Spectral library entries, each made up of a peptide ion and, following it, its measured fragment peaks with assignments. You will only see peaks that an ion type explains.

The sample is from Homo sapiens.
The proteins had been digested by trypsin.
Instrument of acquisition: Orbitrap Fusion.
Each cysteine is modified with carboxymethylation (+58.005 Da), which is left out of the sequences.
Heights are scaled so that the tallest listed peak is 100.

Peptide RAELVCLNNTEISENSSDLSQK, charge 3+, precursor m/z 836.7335
147.113	10	y1
198.089	7	internal NT-H2O
216.099	11	internal NT
217.083	7	internal SE
229.095	5	internal NN
231.099	8	internal TE
258.146	6	y2-NH3
275.173	7	y2
357.191	8	b3
362.206	40	y3
470.276	14	b4
475.291	21	y4
527.759	5	b9-NH3²⁺
536.271	13	b9²⁺
541.350	11	a5
569.346	78	b5
577.790	53	b10-H2O²⁺
586.795	39	b10²⁺
590.319	14	y5
642.311	25	b11-H2O²⁺
642.809	28	b11-NH3²⁺
651.318	5	b11²⁺
677.351	23	y6
730.362	45	b6
764.385	31	y7
815.449	7	a7
843.445	41	b7
861.409	10	y8-NH3
878.428	47	y8
957.489	49	b8
989.459	6	y9-H2O
990.453	8	y9-NH3
1007.472	28	y9
1071.531	24	b9
1076.493	9	y10-H2O
1077.483	17	y10-NH3
1094.504	100	y10
1154.572	6	b10-H2O
1172.579	10	b10
1190.566	7	y11-NH3
1207.588	40	y11
1284.600	6	b11-NH3
1301.624	37	b11
1336.627	12	y12
1414.703	6	b12
1415.710	6	b12 M+1
Reliability: 0.99